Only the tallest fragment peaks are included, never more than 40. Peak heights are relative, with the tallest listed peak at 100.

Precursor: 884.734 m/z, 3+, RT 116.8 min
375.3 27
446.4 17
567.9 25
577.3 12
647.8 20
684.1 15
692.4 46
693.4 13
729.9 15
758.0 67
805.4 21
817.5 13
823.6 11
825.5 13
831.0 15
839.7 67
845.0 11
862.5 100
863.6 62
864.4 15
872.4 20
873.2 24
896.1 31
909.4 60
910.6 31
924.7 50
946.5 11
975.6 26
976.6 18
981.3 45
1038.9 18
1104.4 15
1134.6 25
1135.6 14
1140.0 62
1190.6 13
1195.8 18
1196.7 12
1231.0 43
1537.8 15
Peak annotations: {"y3": 375.3, "y4": 446.4, "y5": 577.3, "y6": 692.4, "y7": 805.4, "y8": 862.5, "y9": 975.6, "y11": 1195.8, "y16 2+": 872.4, "b6": 909.4, "b9": 1134.6, "b9 2+": 567.9, "b10 2+": 647.8, "b12 2+": 758.0, "b13 2+": 839.7, "b14 2+": 896.1, "b15 2+": 924.7, "b16 2+": 981.3, "b17 2+": 1038.9, "b18 2+": 1104.4, "b19 2+": 1140.0, "y6 iso1": 693.4, "y8 iso1": 863.6, "y9 iso1": 976.6, "b9 iso1": 1135.6, "y11 iso1": 1196.7}
Sequence: (+229.16)-TGC(+57.02)SC(+57.02)NPGAC(+57.02)YGYLGIDMATVR - near certain, 99%
Modified residues: a TMT 6/10/11-plex tag on the N-terminus, carbamidomethylation on C3, carbamidomethylation on C5 and carbamidomethylation on C10
Formula: C107[13C]4H175N30[15N]O36S4
Calculated mass: 2651.1803 Da
Intensity explained: 78%
Bonds covered: 12 of 21
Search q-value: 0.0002
Taxon: Paratrimastix pyriformis
Measured neutral mass: 2651.180 Da

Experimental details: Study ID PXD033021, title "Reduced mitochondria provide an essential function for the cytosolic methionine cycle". The specimen is from Paratrimastix pyriformis. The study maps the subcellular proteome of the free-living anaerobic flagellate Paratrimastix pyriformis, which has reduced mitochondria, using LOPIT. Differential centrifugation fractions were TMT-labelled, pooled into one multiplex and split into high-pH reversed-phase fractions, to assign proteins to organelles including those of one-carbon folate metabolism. Proteins were cut into peptides with trypsin. Spectra were recorded on Orbitrap Fusion using CID fragmentation. Fragment m/z values are accurate only to about 0.5.